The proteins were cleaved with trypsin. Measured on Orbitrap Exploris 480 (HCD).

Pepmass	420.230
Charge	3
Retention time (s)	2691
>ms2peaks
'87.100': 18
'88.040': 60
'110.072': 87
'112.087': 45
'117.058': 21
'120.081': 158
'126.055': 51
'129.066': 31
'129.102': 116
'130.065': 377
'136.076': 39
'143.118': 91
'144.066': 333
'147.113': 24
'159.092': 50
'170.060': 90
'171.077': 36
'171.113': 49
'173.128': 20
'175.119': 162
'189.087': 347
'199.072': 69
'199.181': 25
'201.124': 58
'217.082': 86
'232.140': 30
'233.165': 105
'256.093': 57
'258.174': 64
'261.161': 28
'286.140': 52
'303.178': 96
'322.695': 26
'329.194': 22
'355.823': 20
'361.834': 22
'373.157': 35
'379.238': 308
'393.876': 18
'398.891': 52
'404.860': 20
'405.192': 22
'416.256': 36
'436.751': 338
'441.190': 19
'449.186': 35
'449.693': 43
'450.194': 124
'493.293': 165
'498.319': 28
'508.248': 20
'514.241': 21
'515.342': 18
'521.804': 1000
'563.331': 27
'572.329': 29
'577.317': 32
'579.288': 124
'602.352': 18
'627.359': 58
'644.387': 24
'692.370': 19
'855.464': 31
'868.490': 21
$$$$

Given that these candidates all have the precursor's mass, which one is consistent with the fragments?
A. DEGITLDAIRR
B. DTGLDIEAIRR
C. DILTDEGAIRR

Chosen: B (DTGLDIEAIRR).

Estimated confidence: confident, 99%
Fragment annotation: 88.04 is a1 | 112.09 is imm R-17 | 143.12 is GL-28 internal | 171.11 is GL internal | 175.12 is y1 | 189.09 is a2 | 199.07 is b2-18 | 217.08 is b2 | 256.09 is b3-18 | 258.17 is y4(2+) | 286.14 is GLD internal | 322.70 is y5(2+) | 379.24 is y6(2+) | 436.75 is y7(2+) | 493.29 is y8(2+) | 498.32 is y4-17 | 515.34 is y4 | 521.80 is y9(2+) | 572.33 is y10(2+) | 627.36 is y5-17 | 644.39 is y5 | 855.46 is y7-17